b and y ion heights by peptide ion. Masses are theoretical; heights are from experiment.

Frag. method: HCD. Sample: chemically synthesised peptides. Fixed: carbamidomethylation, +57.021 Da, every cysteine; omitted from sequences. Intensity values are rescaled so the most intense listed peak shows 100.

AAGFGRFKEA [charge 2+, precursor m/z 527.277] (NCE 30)
{491.759, 100} "y9(2+)",
{911.473, 100} "y8",
{456.240, 89} "y8(2+)",
{482.754, 88} "b9(2+)",
{143.081, 55} "b2",
{707.383, 54} "y6",
{835.457, 40} "b8",
{200.103, 24} "b3",
{854.452, 19} "y7",
{427.730, 15} "y7(2+)",
{982.510, 12} "y9",
{219.098, 8} "y2",
{418.232, 8} "b8(2+)",
{560.294, 5} "b6",
{347.193, 4} "y3"

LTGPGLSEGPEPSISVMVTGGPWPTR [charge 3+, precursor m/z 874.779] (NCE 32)
{871.442, 100} "y8",
{770.394, 96} "y7",
{1101.551, 69} "y10",
{970.510, 62} "y9",
{1038.510, 56} "b11",
{713.373, 42} "y6",
{656.352, 34} "y5",
{373.219, 33} "y3",
{539.319, 33} "b6",
{1287.651, 22} "y12",
{1204.599, 21} "y24(2+)",
{1200.619, 16} "y11",
{175.119, 14} "y1",
{755.393, 13} "b8",
{1222.595, 12} "b13",
{812.415, 8} "b9",
{559.299, 7} "y4",
{1335.679, 7} "b14",
{215.139, 6} "b2",
{328.679, 6} "y5(2+)",
{626.351, 6} "b7",
{1135.563, 4} "b12",
{1400.735, 4} "y13",
{1422.711, 4} "b15",
{272.160, 3} "b3",
{276.167, 3} "y2",
{426.235, 3} "b5",
{1521.780, 3} "b16"

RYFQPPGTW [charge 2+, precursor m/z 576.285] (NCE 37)
{595.299, 100} "b4",
{557.272, 45} "y5",
{467.240, 29} "b3",
{205.097, 27} "y1",
{460.219, 17} "y4",
{306.145, 14} "y2",
{846.426, 14} "b7",
{298.153, 8} "b4(2+)",
{320.172, 7} "b2",
{947.473, 7} "b8",
{692.352, 5} "b5",
{363.166, 2} "y3",
{789.404, 1} "b6"

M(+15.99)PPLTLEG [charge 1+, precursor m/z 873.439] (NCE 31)
{726.403, 100} "y7",
{455.232, 83} "b4",
{629.350, 57} "y6",
{556.280, 49} "b5",
{669.364, 47} "b6",
{245.095, 37} "b2",
{342.148, 32} "b3",
{798.407, 26} "b7",
{205.082, 12} "y2",
{419.214, 11} "y4"

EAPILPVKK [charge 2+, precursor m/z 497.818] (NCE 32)
{397.779, 100} "y7(2+)",
{471.329, 55} "y4",
{584.413, 45} "y5",
{794.550, 29} "y7",
{697.497, 17} "y6",
{275.208, 10} "y2",
{147.113, 9} "y1",
{201.087, 8} "b2",
{433.297, 4} "y8(2+)",
{374.276, 2} "y3",
{298.140, 1} "b3"

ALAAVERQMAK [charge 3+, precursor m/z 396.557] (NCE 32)
{502.271, 100} "y9(2+)",
{185.128, 59} "b2",
{147.113, 58} "y1",
{466.753, 54} "y8(2+)",
{762.393, 41} "y6",
{431.234, 38} "y7(2+)",
{861.461, 37} "y7",
{218.150, 33} "y2",
{633.350, 17} "y5",
{932.498, 17} "y8",
{256.166, 10} "b3",
{349.190, 7} "y3",
{381.700, 7} "y6(2+)",
{558.813, 7} "y10(2+)",
{317.179, 4} "y5(2+)",
{477.249, 3} "y4",
{1003.535, 3} "y9",
{970.514, 2} "b9"

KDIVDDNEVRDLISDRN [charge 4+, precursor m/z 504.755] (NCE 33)
{491.221, 100} "y4",
{650.312, 39} "b11(2+)",
{544.296, 25} "y9(2+)",
{706.854, 18} "b12(2+)",
{357.213, 16} "b3",
{289.162, 12} "y2",
{608.818, 12} "y10(2+)",
{456.282, 11} "b4",
{404.189, 10} "y3",
{244.129, 8} "b2",
{133.061, 7} "y1",
{571.309, 7} "b5",
{604.305, 7} "y5",
{494.762, 6} "y8(2+)",
{686.336, 6} "b6",
{246.114, 5} "y4(2+)",
{665.839, 5} "y11(2+)",
{723.353, 2} "y12(2+)",
{780.866, 2} "y13(2+)",
{800.378, 2} "b7",
{302.656, 1} "y5(2+)",
{465.214, 1} "b8(2+)",
{592.799, 1} "b10(2+)"

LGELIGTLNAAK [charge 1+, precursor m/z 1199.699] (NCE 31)
{674.383, 100} "y7",
{413.239, 58} "b4",
{300.155, 47} "b3",
{516.314, 38} "y5",
{403.230, 34} "y4",
{787.467, 27} "y8",
{526.324, 21} "b5",
{982.557, 21} "b10",
{617.362, 20} "y6",
{684.393, 17} "b7",
{900.551, 13} "y9",
{289.187, 9} "y3",
{797.477, 9} "b8",
{911.520, 9} "b9",
{1029.594, 9} "y10"

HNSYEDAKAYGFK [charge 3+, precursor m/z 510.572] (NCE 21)
{392.721, 100} "y7(2+)",
{746.274, 48} "b6",
{696.825, 37} "y12(2+)",
{639.804, 17} "y11(2+)",
{585.303, 13} "y5",
{692.302, 11} "b12(2+)",
{252.109, 8} "b2",
{450.235, 8} "y8(2+)",
{817.311, 8} "b7",
{147.113, 5} "y1",
{631.247, 5} "b5",
{357.203, 4} "y6(2+)",
{502.204, 3} "b4",
{508.725, 3} "b9(2+)",
{514.266, 3} "y4",
{713.398, 3} "y6",
{351.203, 2} "y3",
{473.207, 2} "b8(2+)",
{514.756, 2} "y9(2+)",
{596.288, 2} "y10(2+)",
{899.462, 2} "y8",
{294.181, 1} "y2",
{339.141, 1} "b3",
{373.641, 1} "b6(2+)"